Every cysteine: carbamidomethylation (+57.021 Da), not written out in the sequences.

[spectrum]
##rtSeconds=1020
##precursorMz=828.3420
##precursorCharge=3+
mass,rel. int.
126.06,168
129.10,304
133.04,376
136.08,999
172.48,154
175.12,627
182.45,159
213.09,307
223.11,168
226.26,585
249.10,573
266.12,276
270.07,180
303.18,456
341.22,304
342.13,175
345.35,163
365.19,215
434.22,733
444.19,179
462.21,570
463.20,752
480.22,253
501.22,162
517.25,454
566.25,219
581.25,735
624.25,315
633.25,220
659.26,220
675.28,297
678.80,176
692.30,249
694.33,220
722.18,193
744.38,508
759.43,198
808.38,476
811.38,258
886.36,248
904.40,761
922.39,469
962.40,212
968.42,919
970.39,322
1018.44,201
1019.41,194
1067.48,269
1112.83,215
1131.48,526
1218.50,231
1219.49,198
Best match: QHVDPDETGGNDSYCNLM[+15.9949]MQR (fairly high, 95%)
PTMs: oxidation on M18
Molecular formula: C98H151N31O39S3
Calculated mass: 2481.9948 Da
Precursor mass error: +3.8 ppm
Share of listed intensity explained: 71%
Interpreted peaks: 136.08 -> immonium Y; 968.42 -> y7; 463.20 -> b4-NH3; 581.25 -> y4; 434.22 -> y3; 175.12 -> y1; 249.10 -> b2-NH3; 462.21 -> b4-H2O; 1131.48 -> y8; 744.38 -> y6-CH4SO; 808.38 -> y6; 922.39 -> b8; 303.18 -> y2; 517.25 -> y4-CH4SO; 133.04 -> immonium C(cam); 624.25 -> b12-H2O++; 213.09 -> internal DP; 675.28 -> b6-NH3; 266.12 -> b2; 1067.48 -> y8-CH4SO; 480.22 -> b4; 692.30 -> b6; 1218.50 -> y9; 694.33 -> y5; 633.25 -> b12++; 566.25 -> y8++; 365.19 -> b3; 962.40 -> b9-NH3; 1018.44 -> b10-H2O; 1019.41 -> b10-NH3; 342.13 -> internal PDE

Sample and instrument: The peptides come from proteins digested with trypsin. Recorded on Orbitrap Exploris 480.